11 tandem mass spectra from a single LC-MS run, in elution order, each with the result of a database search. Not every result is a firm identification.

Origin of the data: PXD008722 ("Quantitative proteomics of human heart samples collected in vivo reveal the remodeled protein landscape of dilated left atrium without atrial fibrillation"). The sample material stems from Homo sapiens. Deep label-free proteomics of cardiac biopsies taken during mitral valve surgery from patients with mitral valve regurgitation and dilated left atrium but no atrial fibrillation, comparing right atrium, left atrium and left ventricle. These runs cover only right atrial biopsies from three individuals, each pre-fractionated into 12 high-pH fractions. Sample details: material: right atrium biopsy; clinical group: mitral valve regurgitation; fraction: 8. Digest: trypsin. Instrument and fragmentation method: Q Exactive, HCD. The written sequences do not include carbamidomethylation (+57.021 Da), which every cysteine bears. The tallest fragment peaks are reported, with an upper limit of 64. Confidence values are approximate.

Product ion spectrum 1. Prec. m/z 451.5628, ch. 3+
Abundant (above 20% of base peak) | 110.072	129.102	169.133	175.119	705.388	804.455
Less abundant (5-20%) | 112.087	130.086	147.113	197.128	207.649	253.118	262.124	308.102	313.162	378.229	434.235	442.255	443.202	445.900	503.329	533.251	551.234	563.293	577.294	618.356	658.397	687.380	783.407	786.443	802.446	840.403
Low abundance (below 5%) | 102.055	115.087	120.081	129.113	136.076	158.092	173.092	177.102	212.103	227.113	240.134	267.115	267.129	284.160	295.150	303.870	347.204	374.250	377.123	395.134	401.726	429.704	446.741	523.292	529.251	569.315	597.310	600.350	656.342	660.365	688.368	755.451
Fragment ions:
102.055  Imm-E
112.087  Imm-R-NH3
120.081  Imm-F
129.102  y1-H2O
129.113  Imm-R
130.086  y1-NH3
147.113  y1
267.115  b4-H2O^2
308.102  b2
377.123  b3-H2O
395.134  b3
401.726  y7^2
523.292  y9^2
551.234  b4
656.342  PPKGFE internal
687.380  y6-H2O
688.368  y6-NH3
705.388  y6
802.446  y7
Best hit: FCSRPPKGFEK
Estimated confidence: 40%
Competing matches: other, probability 60%
Measured neutral mass: 1351.667 Da

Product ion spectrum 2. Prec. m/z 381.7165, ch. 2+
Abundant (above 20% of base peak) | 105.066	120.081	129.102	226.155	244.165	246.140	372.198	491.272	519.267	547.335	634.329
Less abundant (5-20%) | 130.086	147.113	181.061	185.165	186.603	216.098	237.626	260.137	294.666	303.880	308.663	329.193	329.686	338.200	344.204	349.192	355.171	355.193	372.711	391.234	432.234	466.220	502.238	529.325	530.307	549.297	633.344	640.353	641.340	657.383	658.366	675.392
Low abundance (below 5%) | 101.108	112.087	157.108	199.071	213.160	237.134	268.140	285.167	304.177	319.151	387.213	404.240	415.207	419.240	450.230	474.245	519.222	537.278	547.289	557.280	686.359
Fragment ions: no ion series assigned
Best hit: unidentified
Measured neutral mass: 761.418 Da

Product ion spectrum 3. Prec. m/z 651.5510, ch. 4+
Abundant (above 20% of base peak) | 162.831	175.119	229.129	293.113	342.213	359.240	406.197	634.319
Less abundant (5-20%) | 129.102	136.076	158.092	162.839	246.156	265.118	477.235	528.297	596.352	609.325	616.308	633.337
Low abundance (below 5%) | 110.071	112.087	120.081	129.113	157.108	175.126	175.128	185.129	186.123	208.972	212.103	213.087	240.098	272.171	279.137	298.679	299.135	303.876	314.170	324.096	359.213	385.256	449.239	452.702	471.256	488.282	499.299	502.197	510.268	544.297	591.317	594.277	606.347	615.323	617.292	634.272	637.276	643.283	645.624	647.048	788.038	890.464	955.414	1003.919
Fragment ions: no ion series assigned
Best hit: unidentified
Measured neutral mass: 2602.175 Da

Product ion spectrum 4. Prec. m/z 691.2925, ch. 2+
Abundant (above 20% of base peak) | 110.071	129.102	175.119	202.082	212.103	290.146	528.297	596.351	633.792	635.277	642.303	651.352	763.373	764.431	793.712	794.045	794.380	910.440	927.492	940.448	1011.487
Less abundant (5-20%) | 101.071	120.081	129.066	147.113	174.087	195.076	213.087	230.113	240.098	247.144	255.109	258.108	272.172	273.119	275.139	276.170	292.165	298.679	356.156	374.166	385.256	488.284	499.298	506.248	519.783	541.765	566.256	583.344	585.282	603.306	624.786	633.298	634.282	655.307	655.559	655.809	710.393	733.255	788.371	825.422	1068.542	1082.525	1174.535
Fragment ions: no ion series assigned
Best hit: no confident match
Measured neutral mass: 1380.570 Da

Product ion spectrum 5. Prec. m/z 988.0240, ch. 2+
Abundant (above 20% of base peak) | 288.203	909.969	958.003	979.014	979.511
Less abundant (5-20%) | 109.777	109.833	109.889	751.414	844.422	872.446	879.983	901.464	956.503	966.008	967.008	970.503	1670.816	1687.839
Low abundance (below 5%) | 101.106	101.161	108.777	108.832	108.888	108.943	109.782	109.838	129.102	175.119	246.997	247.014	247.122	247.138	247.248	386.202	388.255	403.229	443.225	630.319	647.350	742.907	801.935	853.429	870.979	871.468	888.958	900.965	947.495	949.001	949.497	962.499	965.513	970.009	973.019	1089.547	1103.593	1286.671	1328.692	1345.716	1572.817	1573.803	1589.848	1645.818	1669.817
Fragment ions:
175.119  y1
288.203  y2
386.202  y3-NH3
403.229  y3
630.319  b5
647.350  y5
742.907  y12-NH3^2
751.414  y12^2
844.422  b14^2
870.979  y14-H2O^2
871.468  y14-NH3^2
872.446  b7
879.983  y14^2
900.965  b15^2
901.464  b15^2 isotope
979.014  precursor-H2O^2
979.511  precursor-NH3^2
1103.593  y9
1328.692  b11
1345.716  y11
1572.817  b13
1669.817  b14-H2O
1670.816  b14-NH3
1687.839  b14
Best hit: SEKERLEAQTRPFDIR
Estimated confidence: 99%
Protein match: Myosin-6 (MYH6, P13533); Residues: 19-34; Species: Homo sapiens; Measured neutral mass: 1974.033 Da; Order not shown by the fragments: S1-E2, K3-E4, L6-E7, A8-R11, P12-F13

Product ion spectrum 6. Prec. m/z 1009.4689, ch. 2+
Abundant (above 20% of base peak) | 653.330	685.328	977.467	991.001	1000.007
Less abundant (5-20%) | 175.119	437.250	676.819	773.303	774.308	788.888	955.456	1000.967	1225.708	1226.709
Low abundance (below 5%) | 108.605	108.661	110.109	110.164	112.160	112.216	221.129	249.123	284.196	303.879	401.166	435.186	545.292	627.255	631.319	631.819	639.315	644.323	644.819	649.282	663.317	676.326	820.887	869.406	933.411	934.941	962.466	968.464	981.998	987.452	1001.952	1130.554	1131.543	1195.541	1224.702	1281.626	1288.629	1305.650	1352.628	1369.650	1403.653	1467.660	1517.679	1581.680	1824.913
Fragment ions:
175.119  y1
221.129  a2
249.123  b2
401.166  EGVD internal
435.186  b4
437.250  y3
649.282  b6
653.330  y11-CH4SO^2
676.326  y11-H2O^2
676.819  y11-NH3^2
685.328  y11^2
788.888  y14-CH4SO^2
820.887  y14^2
977.467  precursor-CH4SO^2
1305.650  y11-CH4SO
1352.628  y11-NH3
1369.650  y11
1467.660  y12-NH3
1517.679  b14-CH4SO
1581.680  b14
Best hit: TFEGVDPQTTSM(ox)RDVYR
Estimated confidence: 90%
Protein match: Rab GDP dissociation inhibitor alpha (GDI1, P31150); Residues: 157-173; Species: Homo sapiens; Measured neutral mass: 2016.923 Da; Order not shown by the fragments: T1-F2, V5-D6, P7-D14, V15-Y16

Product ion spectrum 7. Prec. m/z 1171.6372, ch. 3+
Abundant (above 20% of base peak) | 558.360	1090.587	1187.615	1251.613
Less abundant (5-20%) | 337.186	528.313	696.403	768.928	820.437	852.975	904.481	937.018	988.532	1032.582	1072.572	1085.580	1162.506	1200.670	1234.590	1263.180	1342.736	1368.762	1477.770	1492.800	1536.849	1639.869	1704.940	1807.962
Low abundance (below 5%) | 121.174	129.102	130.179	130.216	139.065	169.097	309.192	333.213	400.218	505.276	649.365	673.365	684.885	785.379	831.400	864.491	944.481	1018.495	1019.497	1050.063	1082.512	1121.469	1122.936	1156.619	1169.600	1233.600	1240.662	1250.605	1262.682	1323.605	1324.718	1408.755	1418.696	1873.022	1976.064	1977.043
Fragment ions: no ion series assigned
Best hit: no reliable match
Measured neutral mass: 3511.890 Da

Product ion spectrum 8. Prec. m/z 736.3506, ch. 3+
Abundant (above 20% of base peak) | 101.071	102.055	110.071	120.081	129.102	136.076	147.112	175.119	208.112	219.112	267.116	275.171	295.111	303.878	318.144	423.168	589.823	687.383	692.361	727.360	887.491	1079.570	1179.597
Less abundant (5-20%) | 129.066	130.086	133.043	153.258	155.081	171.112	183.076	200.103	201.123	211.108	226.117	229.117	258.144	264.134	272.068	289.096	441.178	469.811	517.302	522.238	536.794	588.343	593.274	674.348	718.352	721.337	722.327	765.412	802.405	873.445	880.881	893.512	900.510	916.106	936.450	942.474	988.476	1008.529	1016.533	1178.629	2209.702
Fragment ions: no ion series assigned
Best hit: no confident match
Measured neutral mass: 2206.030 Da

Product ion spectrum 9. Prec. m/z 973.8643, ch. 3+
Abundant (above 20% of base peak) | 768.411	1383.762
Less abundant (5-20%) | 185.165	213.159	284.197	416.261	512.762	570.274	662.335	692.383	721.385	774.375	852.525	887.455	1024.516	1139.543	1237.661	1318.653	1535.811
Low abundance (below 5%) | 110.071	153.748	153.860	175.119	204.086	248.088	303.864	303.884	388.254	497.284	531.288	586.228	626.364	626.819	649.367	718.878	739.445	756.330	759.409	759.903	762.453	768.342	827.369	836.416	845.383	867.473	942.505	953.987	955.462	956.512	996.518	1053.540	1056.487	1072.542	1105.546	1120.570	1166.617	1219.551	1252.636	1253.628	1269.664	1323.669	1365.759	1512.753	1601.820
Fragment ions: no ion series assigned
Best hit: not identified
Measured neutral mass: 2918.571 Da

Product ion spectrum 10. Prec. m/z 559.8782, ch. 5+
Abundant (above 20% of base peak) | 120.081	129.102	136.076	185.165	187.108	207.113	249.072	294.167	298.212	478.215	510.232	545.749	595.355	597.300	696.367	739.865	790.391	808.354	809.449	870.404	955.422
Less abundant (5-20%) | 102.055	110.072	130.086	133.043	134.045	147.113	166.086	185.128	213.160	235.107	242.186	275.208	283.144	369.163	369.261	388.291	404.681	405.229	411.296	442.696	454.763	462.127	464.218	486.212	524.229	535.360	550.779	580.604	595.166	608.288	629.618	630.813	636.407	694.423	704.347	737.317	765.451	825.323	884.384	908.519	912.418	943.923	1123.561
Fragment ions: no ion series assigned
Best hit: no reliable match
Measured neutral mass: 2794.355 Da

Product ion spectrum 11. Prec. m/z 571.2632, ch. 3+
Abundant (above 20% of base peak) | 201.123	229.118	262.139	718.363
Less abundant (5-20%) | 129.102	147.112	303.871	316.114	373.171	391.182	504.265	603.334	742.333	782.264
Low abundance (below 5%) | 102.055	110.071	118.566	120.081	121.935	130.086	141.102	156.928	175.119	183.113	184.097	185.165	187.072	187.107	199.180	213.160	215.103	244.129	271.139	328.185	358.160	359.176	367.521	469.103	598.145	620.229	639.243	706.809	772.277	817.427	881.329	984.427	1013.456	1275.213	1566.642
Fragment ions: no ion series assigned
Best hit: unknown
Measured neutral mass: 1710.768 Da